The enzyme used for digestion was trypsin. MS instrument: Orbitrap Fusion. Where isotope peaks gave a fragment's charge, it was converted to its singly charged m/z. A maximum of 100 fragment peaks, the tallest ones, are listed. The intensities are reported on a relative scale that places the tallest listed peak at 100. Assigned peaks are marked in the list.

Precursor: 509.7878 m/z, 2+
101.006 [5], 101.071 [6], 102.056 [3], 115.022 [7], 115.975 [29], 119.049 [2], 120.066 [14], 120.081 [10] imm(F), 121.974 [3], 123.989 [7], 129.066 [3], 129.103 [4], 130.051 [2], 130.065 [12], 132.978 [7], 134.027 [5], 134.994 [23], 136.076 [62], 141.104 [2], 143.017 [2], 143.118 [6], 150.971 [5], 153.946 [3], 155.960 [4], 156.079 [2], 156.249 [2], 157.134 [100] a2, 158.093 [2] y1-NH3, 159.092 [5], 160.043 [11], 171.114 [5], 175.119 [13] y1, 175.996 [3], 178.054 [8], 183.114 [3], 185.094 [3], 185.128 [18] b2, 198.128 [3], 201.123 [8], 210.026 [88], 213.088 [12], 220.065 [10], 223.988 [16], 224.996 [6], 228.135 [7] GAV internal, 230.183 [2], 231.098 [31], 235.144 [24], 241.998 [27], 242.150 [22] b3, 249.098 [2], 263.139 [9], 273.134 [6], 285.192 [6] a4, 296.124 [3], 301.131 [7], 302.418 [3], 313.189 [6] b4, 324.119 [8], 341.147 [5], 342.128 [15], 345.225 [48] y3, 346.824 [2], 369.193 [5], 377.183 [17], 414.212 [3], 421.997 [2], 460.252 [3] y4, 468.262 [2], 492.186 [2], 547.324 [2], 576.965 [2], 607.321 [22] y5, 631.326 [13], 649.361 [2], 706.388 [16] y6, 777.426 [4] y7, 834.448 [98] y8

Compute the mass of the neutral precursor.
Take the m/z, subtract 1.00728, multiply what remains by 2, and you get 1017.561 Da.

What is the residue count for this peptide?
The peptide is 10 residues long.

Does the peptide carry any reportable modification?
No, nothing to report.

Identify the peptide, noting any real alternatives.
AIGAVFDGIR
ID confidence: 99%